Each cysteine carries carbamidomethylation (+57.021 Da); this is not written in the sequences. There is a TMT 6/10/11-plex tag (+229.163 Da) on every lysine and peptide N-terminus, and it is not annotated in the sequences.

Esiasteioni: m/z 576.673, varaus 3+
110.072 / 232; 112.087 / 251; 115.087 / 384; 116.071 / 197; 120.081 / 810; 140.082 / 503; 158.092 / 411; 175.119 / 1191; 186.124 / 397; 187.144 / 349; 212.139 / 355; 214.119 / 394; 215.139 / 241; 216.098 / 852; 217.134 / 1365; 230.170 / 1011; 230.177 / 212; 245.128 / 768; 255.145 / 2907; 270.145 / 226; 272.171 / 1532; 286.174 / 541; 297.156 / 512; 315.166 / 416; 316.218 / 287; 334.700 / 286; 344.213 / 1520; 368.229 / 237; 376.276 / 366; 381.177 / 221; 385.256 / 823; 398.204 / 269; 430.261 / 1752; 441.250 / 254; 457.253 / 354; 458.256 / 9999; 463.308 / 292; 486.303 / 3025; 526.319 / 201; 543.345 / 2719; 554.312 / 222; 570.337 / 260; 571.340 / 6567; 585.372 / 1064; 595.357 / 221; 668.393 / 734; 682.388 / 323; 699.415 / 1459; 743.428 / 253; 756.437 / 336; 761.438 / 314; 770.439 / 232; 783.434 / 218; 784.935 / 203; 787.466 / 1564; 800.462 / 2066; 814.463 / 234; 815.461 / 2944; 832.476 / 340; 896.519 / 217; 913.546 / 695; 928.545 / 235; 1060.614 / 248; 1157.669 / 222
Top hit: NNLPFLTNVTLPR 0.99
Elemental formula: C76[13C]4H131N20[15N]O21; Theoretical neutral mass: 1726.9933 Da; Bond coverage: 12 of 12; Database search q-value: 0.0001; Observed mass: 1726.997 Da
Assigned peaks: 175.119 is y1 +R | 272.171 is y2 +P | 385.256 is y3 +L | 486.303 is y4 +T | 585.372 is y5 +V | 699.415 is y6 +N | 800.462 is y7 +T | 913.546 is y8 +L | 1060.614 is y9 +F | 1157.669 is y10 +P | 344.213 is b1 +N | 458.256 is b2 +N | 571.340 is b3 +L | 668.393 is b4 +P | 815.461 is b5 +F | 928.545 is b6 +L | 158.092 is y1-NH3 | 255.145 is y2-NH3 | 368.229 is y3-NH3 | 682.388 is y6-NH3 | 783.434 is y7-NH3 | 896.519 is y8-NH3 | 570.337 is y10-H2O(2+) | 554.312 is b3-NH3 | 316.218 is a1 | 430.261 is a2 | 543.345 is a3 | 787.466 is a5 | 186.124 is int. NV-CO | 187.144 is int. LT-CO | 214.119 is int. NV | 215.139 is int. LT | 216.098 is int. TN | 217.134 is int. PF-CO | 245.128 is int. PF | 297.156 is int. TNV-H2O | 315.166 is int. TNV | 112.087 is R-NH3 immonium | 120.081 is F immonium | 230.170 is tag ion

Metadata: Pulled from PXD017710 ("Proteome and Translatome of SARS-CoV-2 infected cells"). Sampled organism(s): Homo sapiens. Recorded for this sample: run type: fraction series; material: cells; fraction: 8. The sample was digested using trypsin. Setup: Q Exactive HF, HCD.